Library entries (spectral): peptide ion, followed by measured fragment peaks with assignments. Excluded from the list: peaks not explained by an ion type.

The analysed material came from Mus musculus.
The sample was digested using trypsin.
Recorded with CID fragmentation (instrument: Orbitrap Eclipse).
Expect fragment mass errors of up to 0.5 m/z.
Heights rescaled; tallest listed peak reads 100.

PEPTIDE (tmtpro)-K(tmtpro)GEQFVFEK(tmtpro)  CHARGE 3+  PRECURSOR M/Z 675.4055
451.4(43) "y1"
462.4(23) "b3++"
526.2(24) "b4++"
562.3(34) "y2-H2O"
580.3(40) "y2"
600.0(74) "b5++"
649.3(100) "b6++"
722.9(61) "b7++"
727.4(63) "y3"
787.5(39) "b8++"
826.4(33) "y4"
ID confidence: 99%

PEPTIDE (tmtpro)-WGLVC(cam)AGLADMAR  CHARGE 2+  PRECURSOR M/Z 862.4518
377.2(24) "y3"
491.3(29) "b1"
548.3(17) "b2"
661.4(36) "b3"
733.3(15) "y7"
760.5(31) "b4"
920.6(16) "b5"
947.4(7) "y9-NH3"
964.4(55) "y9"
991.5(14) "b6"
1048.5(11) "b7"
1063.4(29) "y10"
1176.6(13) "y11"
1233.6(100) "y12"
1347.6(45) "b10"
1348.6(10) "b10 iso1"
ID confidence: 99%

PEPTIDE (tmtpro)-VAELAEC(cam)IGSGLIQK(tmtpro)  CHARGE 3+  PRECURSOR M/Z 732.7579
451.4(35) "y1"
452.4(9) "y1 iso1"
562.3(9) "y2-NH3"
579.5(63) "y2"
580.6(15) "y2 iso1"
595.9(11) "b8++"
624.4(12) "b9++"
692.5(27) "y3"
693.5(14) "y3 iso1"
696.7(22) "b11++ or y10-NH3++"
717.6(8) "b4"
753.3(82) "b12++"
805.8(10) "y4"
809.8(100) "b13++"
917.6(8) "b6"
1190.6(9) "b8"
1191.6(7) "b8 iso1"
ID confidence: 99%

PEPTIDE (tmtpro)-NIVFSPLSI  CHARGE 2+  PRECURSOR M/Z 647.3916
411.4(9) "y4-H2O"
429.3(46) "y4"
516.3(35) "y5"
532.4(12) "b2"
631.6(32) "b3"
638.2(40) "precursor-H2O++"
663.3(14) "y6"
762.4(10) "y7"
778.5(61) "b4"
865.6(100) "b5"
1075.6(26) "b7"
ID confidence: 99%

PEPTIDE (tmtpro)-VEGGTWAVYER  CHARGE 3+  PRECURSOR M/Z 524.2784
159.1(5) "imm. W"
175.1(4) "y1"
304.2(9) "y2"
374.8(10) "b5++"
404.3(5) "b1"
412.4(25) "y6++"
453.9(8) "y7-H2O++"
458.9(67) "b6-H2O++"
462.9(5) "y7++"
467.6(92) "y3 or b6++"
482.5(5) "y8-H2O++"
494.4(48) "b7-H2O++"
503.5(100) "b7++"
510.8(12) "y9-H2O++"
515.5(6) "b2-H2O"
533.2(5) "b2"
544.0(15) "b8-H2O++"
553.0(44) "b8++"
566.4(69) "y4"
634.4(11) "b9++"
637.5(70) "y5"
647.6(7) "b4"
730.4(4) "b5-H2O"
748.4(24) "b5"
823.5(10) "y6"
1005.4(3) "b7"
ID confidence: 99%